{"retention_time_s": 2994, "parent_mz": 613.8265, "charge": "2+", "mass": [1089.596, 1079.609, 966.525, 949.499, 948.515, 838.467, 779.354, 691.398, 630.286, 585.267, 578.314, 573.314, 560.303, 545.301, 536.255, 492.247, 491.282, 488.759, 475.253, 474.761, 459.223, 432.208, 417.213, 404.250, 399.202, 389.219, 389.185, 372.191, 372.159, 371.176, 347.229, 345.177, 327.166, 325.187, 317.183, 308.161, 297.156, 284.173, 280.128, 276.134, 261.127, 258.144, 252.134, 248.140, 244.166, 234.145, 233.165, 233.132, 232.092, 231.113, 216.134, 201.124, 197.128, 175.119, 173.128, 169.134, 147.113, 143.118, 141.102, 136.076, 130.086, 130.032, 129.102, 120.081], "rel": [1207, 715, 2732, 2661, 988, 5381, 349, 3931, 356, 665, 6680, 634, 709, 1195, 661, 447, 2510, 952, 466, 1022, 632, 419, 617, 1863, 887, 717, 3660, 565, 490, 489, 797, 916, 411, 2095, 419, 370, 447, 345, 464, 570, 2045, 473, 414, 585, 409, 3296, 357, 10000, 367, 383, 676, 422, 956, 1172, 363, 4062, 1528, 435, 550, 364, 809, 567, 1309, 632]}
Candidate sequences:
  M(ox)LQFISSGLSK: 99%
Monoisotopic mass: 1225.6377 Da; Matched intensity: 76%; Source protein: Aconitate hydratase, mitochondrial (ACO2, Q99798); Stretches of unproven order: none
Annotation:
mz,ion
147.113,y_1
234.145,y_2
347.229,y_3
404.250,y_4
491.282,y_5
578.314,y_6
691.398,y_7
838.467,y_8
966.525,y_9
1079.609,y_10
261.127,b_2
389.185,b_3
536.255,b_4
129.102,y_1-H2O
130.086,y_1-NH3
216.134,y_2-H2O
560.303,y_6-H2O
948.515,y_9-H2O
949.499,y_9-NH3
474.761,y_9-H2O++
475.253,y_9-NH3++
197.128,b_2-CH4SO
325.187,b_3-CH4SO
371.176,b_3-H2O
372.159,b_3-NH3
233.132,a_2
173.128,internal IS-CO
201.124,internal IS
232.092,internal SSG
248.140,internal QF-CO
258.144,internal SGL
276.134,internal QF
345.177,internal ISSG
389.219,internal LQF
120.081,F immonium

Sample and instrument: Organism: Homo sapiens. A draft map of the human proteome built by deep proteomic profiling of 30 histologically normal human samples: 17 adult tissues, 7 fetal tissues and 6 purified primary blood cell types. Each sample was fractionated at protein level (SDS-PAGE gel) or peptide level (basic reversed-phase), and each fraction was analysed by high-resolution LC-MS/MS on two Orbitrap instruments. Acquired with HCD fragmentation.